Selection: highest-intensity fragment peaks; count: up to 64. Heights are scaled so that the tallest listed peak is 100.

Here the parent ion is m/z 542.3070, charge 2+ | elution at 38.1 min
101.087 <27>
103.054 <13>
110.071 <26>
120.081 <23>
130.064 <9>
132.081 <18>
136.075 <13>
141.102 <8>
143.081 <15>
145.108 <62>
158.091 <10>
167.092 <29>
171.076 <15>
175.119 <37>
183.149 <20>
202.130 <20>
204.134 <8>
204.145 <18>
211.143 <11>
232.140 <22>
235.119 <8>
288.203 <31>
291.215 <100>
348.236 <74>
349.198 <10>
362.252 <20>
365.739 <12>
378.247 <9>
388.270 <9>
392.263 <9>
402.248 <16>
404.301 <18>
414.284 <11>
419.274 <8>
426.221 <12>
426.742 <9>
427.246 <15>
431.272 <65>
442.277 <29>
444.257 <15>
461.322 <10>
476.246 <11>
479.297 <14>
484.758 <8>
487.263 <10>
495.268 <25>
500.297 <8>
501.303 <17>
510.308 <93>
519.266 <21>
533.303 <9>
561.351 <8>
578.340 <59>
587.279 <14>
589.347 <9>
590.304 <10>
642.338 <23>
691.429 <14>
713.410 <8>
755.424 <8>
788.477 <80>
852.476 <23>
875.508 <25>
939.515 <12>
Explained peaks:
y_1 291.215
y_2 348.236
y_3 495.268
y_4 642.338
y_5 755.424
y_6 852.476
y_6 2+ 426.742
b_1 232.140
b_3 442.277
b_4 589.347
y_3-CH4SO 431.272
y_4-CH4SO 578.340
y_5-CH4SO 691.429
y_6-CH4SO 788.477
a_1 204.145
a_3 414.284
a_4 561.351
p-CH4SO 2+ 510.308
p-H2O 2+ 533.303
imm(F) 120.081
whole tag 145.108
Peptide matches:
#1 (+144.10)-SPLFM(+15.99)GK(+144.10), probability 0.99
Theoretical neutral mass: 1082.6038 Da; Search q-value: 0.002; Source protein: Alpha-1-antitrypsin (SERPINA1, P01009); Protein positions: 405-411; Species: Homo sapiens; Measured neutral mass: 1082.599 Da; Order not shown by the fragments: none

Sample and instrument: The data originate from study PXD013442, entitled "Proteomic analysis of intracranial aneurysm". The sample was prepared from Homo sapiens. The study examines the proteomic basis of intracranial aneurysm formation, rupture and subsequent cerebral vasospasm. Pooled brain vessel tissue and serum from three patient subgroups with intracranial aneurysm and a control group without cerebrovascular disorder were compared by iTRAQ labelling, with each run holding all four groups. Conditions of this sample: material: brain vessel tissue; groups in itraq mix: control and three intracranial aneurysm subgroups (pooled). Digestion enzyme: trypsin. These are HCD spectra acquired on LTQ Orbitrap.